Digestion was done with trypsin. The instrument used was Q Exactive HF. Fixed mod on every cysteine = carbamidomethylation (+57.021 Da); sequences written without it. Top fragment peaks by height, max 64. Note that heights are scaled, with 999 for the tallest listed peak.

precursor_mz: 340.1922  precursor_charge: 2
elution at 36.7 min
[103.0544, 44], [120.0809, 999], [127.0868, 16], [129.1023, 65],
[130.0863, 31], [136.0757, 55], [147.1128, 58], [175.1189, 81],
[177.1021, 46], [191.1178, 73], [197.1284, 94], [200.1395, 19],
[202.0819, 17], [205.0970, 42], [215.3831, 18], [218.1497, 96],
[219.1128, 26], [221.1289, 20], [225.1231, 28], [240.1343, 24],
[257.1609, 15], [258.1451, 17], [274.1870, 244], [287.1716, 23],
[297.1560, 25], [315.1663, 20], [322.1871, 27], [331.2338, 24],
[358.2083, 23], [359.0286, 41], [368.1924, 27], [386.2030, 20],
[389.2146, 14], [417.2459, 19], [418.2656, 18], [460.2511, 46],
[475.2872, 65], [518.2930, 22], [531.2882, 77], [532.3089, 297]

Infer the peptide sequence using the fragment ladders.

Converting the precursor at m/z 340.1922 (2+) to neutral mass gives 678.370 Da.

y series read C-terminus first; origin at water plus a proton (19.018):
y1 147.1128: +128.0950 = K
y2 218.1497: +71.0369 = A
y3 331.2338: +113.0841 = L/I
y4 418.2656: +87.0318 = S
y5 475.2872: +57.0216 = G
y6 532.3089: +57.0217 = G
From the final y ion to the whole peptide (MH+): 147.07 = F

The assignment is FGGSLAK, and calculation gives its mass as 678.370 Da. The masses do not tell L from I, so that choice is not read from the ladders.

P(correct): 0.99
Labelled peaks: immonium F (120.0809) | y1-H2O (129.1023) | y1-NH3 (130.0863) | y1 (147.1128) | a2 (177.1021) | y2-H2O (200.1395) | int(GGS) (202.0819) | b2 (205.0970) | y2 (218.1497) | y6-NH3 2+ (258.1451) | int(GGSL) (315.1663) | y3 (331.2338) | y4 (418.2656) | y5 (475.2872) | y6 (532.3089)